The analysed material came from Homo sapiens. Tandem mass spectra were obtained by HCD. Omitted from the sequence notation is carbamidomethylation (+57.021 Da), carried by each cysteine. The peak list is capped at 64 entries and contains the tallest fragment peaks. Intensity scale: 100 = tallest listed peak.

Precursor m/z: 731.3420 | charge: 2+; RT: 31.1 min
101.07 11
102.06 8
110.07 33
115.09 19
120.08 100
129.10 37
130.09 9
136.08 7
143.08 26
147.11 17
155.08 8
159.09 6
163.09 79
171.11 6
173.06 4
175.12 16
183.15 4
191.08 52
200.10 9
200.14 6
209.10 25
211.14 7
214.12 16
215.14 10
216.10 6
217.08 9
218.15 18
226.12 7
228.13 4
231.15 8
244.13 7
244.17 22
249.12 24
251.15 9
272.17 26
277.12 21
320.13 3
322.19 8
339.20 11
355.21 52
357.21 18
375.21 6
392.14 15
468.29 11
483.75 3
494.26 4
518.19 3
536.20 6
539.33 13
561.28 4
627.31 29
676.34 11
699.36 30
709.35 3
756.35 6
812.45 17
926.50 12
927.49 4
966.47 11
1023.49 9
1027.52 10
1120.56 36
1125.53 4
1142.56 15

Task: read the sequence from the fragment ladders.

Taking the precursor at m/z 731.3420 with its charge of 2+, we get a neutral mass of 1460.669 Da.

From a start of water plus a proton (19.018), the y ions read from the C-terminal end:
y1 147.11: +128.09 = K
y2 218.15: +71.04 = A
y3 355.21: +137.06 = H
y4 468.29: +113.08 = L/I
y5 539.33: +71.04 = A
y6 699.36: +160.03 = C(+57.02)
y7 812.45: +113.09 = L/I
y ion 1142.56: +330.11 = a stretch of undetermined residues
The whole peptide (MH+) lies 319.12 above the last y ion, matching a stretch of undetermined residues

b series, read from the N-terminus, beginning at a proton (1.007):
b1 191.08: +190.07 = F with the terminal +43.01
b2 320.13: +129.05 = E
b4 536.20: +216.07 = a gap that may be D + T, or E + S (this step gives no order)

Between the cleavages of b 536.20 and y 812.45, by the precursor mass: 114.03 = N

What the steps support is (carb)-FE{216.07}NLCALHAK; they leave the rest open. Any L could be I.

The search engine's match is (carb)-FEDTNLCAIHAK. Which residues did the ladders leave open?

Gap 216.07 -> DT (216.075)
Total: 1460.672 Da calculated, 1460.669 Da from the precursor.

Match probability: 99%
Ions assigned: 120.08 (F immonium), 163.09 (a1), 191.08 (b1), 355.21 (y3), 129.10 (y1-H2O), 110.07 (H immonium), 699.36 (y6), 209.10 (int HA), 218.15 (y2), 812.45 (y7), 147.11 (y1), 1142.56 (y10), 539.33 (y5), 468.29 (y4), 130.09 (y1-NH3), 217.08 (int DT), 251.15 (int IH), 102.06 (E immonium), 322.19 (int AIH), 536.20 (b4), 200.14 (y2-H2O), 216.10 (int TN), 228.13 (int NL), 1125.53 (y10-NH3), 320.13 (b2)